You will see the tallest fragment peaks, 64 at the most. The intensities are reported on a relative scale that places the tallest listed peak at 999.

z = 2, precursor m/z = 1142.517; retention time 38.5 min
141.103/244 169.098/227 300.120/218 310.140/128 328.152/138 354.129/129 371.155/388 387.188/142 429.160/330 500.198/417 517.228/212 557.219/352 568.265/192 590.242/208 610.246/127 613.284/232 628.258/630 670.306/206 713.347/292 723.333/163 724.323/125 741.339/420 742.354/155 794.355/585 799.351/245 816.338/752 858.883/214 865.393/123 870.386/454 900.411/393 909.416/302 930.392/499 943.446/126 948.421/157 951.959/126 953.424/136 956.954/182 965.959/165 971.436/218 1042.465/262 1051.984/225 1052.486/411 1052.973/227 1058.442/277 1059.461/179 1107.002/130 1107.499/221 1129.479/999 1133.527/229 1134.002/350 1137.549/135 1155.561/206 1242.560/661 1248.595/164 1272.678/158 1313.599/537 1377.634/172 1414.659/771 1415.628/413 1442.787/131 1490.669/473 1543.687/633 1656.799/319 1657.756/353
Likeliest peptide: APSDEQLETALAQNPETLGDY plus a sodium ion in place of a proton (+21.982 Da), site not determined (prob. 0.90)
Source protein: Transketolase (Celly_0398, F0RIA7)
Residues: 261-281
Organism: Cellulophaga lytica
Precursor neutral mass: 2283.019 Da
Fragment annotation: y3 = 354.129, y5 = 568.265, y7 = 816.338, y8 = 930.392, y9 = 1058.442, y10 = 1129.479, y11 = 1242.560, y12 = 1313.599, y13 = 1414.659, y14 = 1543.687, y15 = 1656.799, b2 = 169.098, b4 = 371.155, b5 = 500.198, b6 = 628.258, b7 = 741.339, b8 = 870.386, b9 = 971.436, b10 = 1042.465, b11 = 1155.561, b6-18 = 610.246, b7-18 = 723.333, b7-17 = 724.323, b9-18 = 953.424, b11-18 = 1137.549, a2 = 141.103, a7 = 713.347, precursor-18^2 = 1133.527, precursor-17^2 = 1134.002, internal PSD = 300.120, internal TLGD = 387.188, internal PSDE = 429.160, internal PSDEQ = 557.219, internal PSDEQL = 670.306

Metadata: Species listed for the study: Cellulophaga lytica and Pseudosulfitobacter pseudonitzschiae. The sample: material: cells from agar colonies; medium: RMAR agar (1.2% agar). Digest: trypsin. Instrument: Orbitrap Exploris 480 (fragmentation by HCD).